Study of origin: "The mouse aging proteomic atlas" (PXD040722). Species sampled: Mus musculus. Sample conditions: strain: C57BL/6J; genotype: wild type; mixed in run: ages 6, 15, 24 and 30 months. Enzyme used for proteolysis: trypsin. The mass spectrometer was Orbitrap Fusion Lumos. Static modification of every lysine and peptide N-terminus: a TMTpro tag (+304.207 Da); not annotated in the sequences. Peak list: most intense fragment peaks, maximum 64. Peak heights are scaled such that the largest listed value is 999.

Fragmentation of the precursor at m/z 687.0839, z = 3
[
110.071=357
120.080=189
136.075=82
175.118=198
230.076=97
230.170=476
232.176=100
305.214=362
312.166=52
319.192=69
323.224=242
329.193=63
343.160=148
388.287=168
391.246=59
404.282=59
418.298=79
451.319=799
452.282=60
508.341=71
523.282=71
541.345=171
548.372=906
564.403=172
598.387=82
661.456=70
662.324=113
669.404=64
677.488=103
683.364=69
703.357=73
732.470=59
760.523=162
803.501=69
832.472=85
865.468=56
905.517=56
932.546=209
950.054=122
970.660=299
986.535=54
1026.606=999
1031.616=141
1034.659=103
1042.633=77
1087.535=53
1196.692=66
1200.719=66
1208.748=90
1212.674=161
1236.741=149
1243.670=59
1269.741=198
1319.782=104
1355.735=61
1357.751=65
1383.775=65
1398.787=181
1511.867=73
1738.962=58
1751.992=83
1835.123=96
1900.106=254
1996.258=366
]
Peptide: KW[Trp->Kynurenin]NLDELPK
Posterior probability: 85%
Also possible: none found
Modified residues: oxidation to kynurenine on W2; Calculated mass: 2058.2295 Da; Precursor error: +0.2 ppm; Intensity explained: 27%; Backbone bonds with an ion: 5 of 8; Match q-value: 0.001; Measured neutral mass: 2058.230 Da
Peak annotations:
[
110.071=357 "?"
120.080=189 "?"
136.075=82 "?"
175.118=198 "?"
230.076=97 "?"
230.170=476 "?"
232.176=100 "?"
305.214=362 "intact tag"
312.166=52 "?"
319.192=69 "?"
323.224=242 "?"
329.193=63 "?"
343.160=148 "int(NLD)"
388.287=168 "?"
391.246=59 "?"
404.282=59 "?"
418.298=79 "?"
451.319=799 "y1"
452.282=60 "?"
508.341=71 "?"
523.282=71 "?"
541.345=171 "?"
548.372=906 "y2"
564.403=172 "?"
598.387=82 "?"
661.456=70 "y3"
662.324=113 "?"
669.404=64 "?"
677.488=103 "?"
683.364=69 "?"
703.357=73 "?"
732.470=59 "?"
760.523=162 "?"
803.501=69 "?"
832.472=85 "?"
865.468=56 "?"
905.517=56 "y5"
932.546=209 "?"
950.054=122 "?"
970.660=299 "?"
986.535=54 "?"
1026.606=999 "?"
1031.616=141 "?"
1034.659=103 "?"
1042.633=77 "?"
1087.535=53 "?"
1196.692=66 "?"
1200.719=66 "?"
1208.748=90 "?"
1212.674=161 "?"
1236.741=149 "?"
1243.670=59 "?"
1269.741=198 "b5"
1319.782=104 "?"
1355.735=61 "?"
1357.751=65 "?"
1383.775=65 "?"
1398.787=181 "b6"
1511.867=73 "b7"
1738.962=58 "?"
1751.992=83 "?"
1835.123=96 "?"
1900.106=254 "?"
1996.258=366 "?"
]